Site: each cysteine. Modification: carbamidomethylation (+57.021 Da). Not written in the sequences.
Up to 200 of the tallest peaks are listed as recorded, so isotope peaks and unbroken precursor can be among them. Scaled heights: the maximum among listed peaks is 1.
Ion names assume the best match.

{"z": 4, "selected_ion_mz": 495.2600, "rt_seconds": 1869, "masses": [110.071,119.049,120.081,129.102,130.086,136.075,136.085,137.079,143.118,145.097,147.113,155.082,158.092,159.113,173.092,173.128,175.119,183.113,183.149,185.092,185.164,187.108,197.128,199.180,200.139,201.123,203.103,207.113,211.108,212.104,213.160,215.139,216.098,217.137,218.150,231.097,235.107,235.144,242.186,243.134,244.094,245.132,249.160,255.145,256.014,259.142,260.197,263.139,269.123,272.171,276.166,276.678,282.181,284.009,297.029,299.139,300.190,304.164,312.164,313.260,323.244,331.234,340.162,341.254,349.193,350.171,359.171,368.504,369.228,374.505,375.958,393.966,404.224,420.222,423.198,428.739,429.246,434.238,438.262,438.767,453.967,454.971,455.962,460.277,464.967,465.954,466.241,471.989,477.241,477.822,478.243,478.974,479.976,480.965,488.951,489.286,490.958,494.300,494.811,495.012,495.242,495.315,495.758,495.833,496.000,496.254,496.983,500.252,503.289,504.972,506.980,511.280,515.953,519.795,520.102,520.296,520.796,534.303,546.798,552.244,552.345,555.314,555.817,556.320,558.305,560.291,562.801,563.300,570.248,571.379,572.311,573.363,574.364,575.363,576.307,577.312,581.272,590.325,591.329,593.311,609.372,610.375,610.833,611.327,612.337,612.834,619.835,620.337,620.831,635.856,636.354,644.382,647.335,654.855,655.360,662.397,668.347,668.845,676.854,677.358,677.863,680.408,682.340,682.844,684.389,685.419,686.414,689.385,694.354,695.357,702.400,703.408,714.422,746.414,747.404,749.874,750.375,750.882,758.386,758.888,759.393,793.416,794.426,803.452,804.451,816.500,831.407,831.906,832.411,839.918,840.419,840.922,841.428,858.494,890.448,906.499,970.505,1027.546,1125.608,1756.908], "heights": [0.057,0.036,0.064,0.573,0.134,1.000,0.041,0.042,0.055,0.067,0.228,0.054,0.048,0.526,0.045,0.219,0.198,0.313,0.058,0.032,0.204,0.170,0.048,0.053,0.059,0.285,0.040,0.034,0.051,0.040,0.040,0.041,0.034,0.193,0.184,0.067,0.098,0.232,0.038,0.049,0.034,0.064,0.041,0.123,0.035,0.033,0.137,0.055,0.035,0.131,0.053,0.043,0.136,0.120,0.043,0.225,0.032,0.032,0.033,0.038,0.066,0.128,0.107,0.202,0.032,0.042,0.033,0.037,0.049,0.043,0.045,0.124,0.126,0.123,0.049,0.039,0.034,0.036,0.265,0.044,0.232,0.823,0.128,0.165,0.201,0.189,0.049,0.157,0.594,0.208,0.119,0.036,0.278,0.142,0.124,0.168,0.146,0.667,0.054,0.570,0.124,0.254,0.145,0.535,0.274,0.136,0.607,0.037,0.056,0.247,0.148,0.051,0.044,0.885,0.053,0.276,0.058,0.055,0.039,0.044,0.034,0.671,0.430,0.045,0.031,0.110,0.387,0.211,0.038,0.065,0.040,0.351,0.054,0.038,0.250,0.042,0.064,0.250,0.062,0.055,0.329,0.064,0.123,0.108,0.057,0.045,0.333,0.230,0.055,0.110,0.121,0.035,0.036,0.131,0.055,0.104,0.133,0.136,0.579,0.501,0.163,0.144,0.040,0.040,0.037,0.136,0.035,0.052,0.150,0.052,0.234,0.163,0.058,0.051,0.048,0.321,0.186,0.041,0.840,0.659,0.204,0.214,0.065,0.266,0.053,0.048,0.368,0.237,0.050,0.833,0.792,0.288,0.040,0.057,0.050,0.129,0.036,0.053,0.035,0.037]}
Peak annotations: 175.119 (y1), 272.171 (y2), 534.303 (y4), 662.397 (y5), 438.262 (y7++), 519.795 (y8++), 555.314 (y9++), 619.835 (y10++), 676.854 (y11++), 758.386 (y12++), 839.918 (y13++), 593.311 (y14+++), 201.123 (b2), 300.190 (b3), 158.092 (y1-NH3), 255.145 (y2-NH3), 259.142 (y4-NH3++), 858.494 (y7-NH3), 511.280 (y8-NH3++), 546.798 (y9-NH3++), 610.833 (y10-H2O++), 611.327 (y10-NH3++), 668.347 (y11-NH3++), 749.874 (y12-NH3++), 831.407 (y13-NH3++), 183.113 (b2-H2O), 282.181 (b3-H2O), 173.128 (a2), 350.171 (int. SVY), 136.075 (Imm-Y), 137.079 (Imm-Y isotope), 438.767 (y7++ isotope), 520.296 (y8++ isotope), 520.796 (y8++ 2nd isotope), 555.817 (y9++ isotope), 556.320 (y9++ 2nd isotope), 620.337 (y10++ isotope), 668.845 (y11-NH3++ isotope), 677.358 (y11++ isotope), 677.863 (y11++ 2nd isotope), 750.375 (y12-NH3++ isotope), 750.882 (y12-NH3++ 2nd isotope), 758.888 (y12++ isotope), 759.393 (y12++ 2nd isotope), 831.906 (y13-NH3++ isotope), 832.411 (y13-NH3++ 2nd isotope), 840.419 (y13++ isotope), 840.922 (y13++ 2nd isotope), 841.428 (y13++ 3rd isotope)
Proposed sequence: ISVYYNEAYGRKYVPR (confident)
Modified residues: none; Protein's organism: Homo sapiens; Neutral mass: 1977.011 Da; Order not fixed by the main ion series: I1-S2, G10-R11, Y13-V14

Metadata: Source species: Homo sapiens. The protease here was trypsin. MS/MS fragmentation: HCD.